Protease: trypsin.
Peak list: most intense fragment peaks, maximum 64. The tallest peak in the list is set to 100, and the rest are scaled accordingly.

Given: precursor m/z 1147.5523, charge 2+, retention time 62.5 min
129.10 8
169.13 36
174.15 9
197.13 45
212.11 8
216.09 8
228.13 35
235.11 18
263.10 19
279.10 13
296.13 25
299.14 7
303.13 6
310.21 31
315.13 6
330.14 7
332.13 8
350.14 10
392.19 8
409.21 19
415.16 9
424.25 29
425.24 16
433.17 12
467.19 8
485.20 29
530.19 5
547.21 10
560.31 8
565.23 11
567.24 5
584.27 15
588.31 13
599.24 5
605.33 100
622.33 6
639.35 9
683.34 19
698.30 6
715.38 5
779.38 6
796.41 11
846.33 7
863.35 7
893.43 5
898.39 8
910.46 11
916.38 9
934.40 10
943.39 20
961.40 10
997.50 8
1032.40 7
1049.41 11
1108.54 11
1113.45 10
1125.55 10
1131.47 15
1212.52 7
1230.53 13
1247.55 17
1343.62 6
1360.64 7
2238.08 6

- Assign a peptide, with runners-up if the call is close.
  DFSTNPNSADVVLNSQPVLNY
Reliability: almost certain
Competing matches: nothing close

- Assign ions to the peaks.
  - y5, 605.33
- PV internal, 197.13
- PV-CO internal, 169.13
- LN internal, 228.13
- PVL internal, 310.21
- PVLN internal, 424.25
- PNSAD internal, 485.20
- y2, 296.13
- b2, 263.10
- y3, 409.21
- a2, 235.11
- b12, 1247.55
- PNSADV internal, 584.27
- b11-NH3, 1131.47
- b12-NH3, 1230.53
- y5-NH3, 588.31
- y2-NH3, 279.10
- b4-H2O, 433.17
- b5, 565.23
- b10, 1049.41
- b5-H2O, 547.21
- b9, 934.40
- b3, 350.14
- b9-H2O, 916.38
- NP internal, 212.11
- y3-NH3, 392.19
- b8, 863.35
- PNS internal, 299.14
- b10-NH3, 1032.40
- b8-NH3, 846.33
- b13, 1360.64
- NSQ internal, 330.14
- b13-NH3, 1343.62
- STN internal, 303.13

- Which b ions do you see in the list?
  b2, b3, b5, b8, b9, b10, b12 and b13.

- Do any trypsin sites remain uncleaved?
  None were missed.

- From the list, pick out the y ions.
  y2, y3 and y5.